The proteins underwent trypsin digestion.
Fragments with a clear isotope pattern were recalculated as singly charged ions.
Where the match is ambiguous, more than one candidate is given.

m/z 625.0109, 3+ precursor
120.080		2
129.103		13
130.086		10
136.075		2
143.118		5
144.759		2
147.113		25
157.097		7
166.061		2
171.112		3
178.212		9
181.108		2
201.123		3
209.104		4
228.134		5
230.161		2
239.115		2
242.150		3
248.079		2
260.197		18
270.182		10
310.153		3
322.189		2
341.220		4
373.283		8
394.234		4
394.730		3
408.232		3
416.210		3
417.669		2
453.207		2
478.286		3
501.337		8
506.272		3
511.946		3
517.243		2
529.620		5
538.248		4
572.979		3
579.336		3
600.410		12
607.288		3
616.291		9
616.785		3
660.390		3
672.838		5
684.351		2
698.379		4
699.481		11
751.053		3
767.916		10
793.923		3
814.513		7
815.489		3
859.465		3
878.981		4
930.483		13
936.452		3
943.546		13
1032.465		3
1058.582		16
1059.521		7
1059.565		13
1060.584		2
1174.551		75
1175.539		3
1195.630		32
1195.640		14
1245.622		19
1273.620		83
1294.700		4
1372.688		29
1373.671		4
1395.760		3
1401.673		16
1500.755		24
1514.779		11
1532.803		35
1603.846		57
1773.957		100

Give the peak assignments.
129.103 a2, 130.086 y1-NH3, 143.118 internal-GI-CO, 147.113 y1, 157.097 b2, 171.112 internal-GI, 181.108 internal-AH-CO, 201.123 internal-TV, 209.104 internal-AH, 228.134 internal-VQ, 239.115 internal-HT, 242.150 internal-QL, 260.197 y2, 270.182 b3, 310.153 internal-AHT, 322.189 internal-IAH, 341.220 b4, 373.283 y3, 408.232 b8(2+), 453.207 internal-TVHD, 478.286 b5, 501.337 y4, 572.979 y15(3+), 600.410 y5, 660.390 b7-H2O, 698.379 y12(2+), 699.481 y6, 793.923 y14-NH3(2+), 814.513 y7, 878.981 y16-NH3(2+), 930.483 b9, 943.546 y8, 1058.582 y9, 1059.521 b10, 1174.551 b11, 1195.630 y10, 1245.622 a12, 1273.620 b12, 1294.700 y11, 1372.688 b13, 1395.760 y12, 1500.755 b14, 1514.779 y13-H2O, 1532.803 y13, 1603.846 y14, 1773.957 y16

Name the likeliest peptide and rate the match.
  VGIAHTVHDEDVVQLIK (prob. 0.99)